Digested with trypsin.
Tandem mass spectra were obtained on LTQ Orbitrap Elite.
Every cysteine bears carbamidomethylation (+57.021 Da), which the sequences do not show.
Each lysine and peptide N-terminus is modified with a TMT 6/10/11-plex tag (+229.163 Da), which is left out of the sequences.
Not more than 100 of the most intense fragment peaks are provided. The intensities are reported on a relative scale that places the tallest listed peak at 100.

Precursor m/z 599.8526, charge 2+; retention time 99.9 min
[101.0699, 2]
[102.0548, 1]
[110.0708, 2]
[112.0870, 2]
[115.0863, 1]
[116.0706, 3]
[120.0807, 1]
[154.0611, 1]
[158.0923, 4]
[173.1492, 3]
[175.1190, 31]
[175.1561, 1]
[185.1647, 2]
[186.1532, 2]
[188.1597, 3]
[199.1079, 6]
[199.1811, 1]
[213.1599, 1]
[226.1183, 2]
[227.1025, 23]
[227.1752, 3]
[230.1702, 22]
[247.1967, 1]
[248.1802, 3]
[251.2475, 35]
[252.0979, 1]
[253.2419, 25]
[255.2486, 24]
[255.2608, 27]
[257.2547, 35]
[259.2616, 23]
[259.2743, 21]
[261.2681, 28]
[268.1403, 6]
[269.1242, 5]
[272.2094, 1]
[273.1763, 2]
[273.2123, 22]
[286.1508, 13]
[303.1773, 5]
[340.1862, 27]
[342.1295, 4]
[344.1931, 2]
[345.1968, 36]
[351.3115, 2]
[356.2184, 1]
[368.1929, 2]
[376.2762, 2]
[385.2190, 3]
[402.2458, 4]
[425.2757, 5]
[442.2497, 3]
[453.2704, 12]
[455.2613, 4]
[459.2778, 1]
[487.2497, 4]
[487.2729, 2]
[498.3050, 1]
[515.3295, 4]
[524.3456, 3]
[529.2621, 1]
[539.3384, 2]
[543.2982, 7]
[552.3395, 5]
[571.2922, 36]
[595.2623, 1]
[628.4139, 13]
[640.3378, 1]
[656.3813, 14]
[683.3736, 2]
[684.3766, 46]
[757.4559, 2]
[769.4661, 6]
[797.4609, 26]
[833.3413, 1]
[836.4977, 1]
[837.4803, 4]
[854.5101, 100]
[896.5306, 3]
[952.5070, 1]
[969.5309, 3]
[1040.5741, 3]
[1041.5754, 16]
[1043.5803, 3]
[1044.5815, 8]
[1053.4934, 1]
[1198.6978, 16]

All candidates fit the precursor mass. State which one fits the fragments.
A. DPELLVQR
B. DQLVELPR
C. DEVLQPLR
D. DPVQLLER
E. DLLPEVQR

Answer: A

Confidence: 99%
Identified fragments: 101.0699 is immonium Q, 102.0548 is immonium E, 112.0870 is immonium R-NH3, 158.0923 is y1-NH3, 175.1190 is y1, 185.1647 is internal-LV-CO, 199.1079 is internal-PE-CO, 199.1811 is internal-LL-CO, 213.1599 is internal-LV, 227.1025 is internal-PE, 227.1752 is internal-LL, 230.1702 is whole tag, 286.1508 is y2-NH3, 303.1773 is y2, 340.1862 is internal-PEL, 345.1968 is b1, 356.2184 is internal-ELL, 385.2190 is y3-NH3, 402.2458 is y3, 442.2497 is b2, 453.2704 is internal-PELL, 498.3050 is y4-NH3, 515.3295 is y4, 543.2982 is a3, 552.3395 is internal-PELLV, 571.2922 is b3, 628.4139 is y5, 656.3813 is a4, 684.3766 is b4, 757.4559 is y6, 769.4661 is a5, 797.4609 is b5, 836.4977 is y7-H2O, 837.4803 is y7-NH3, 854.5101 is y7, 896.5306 is b6, 1198.6978 is parent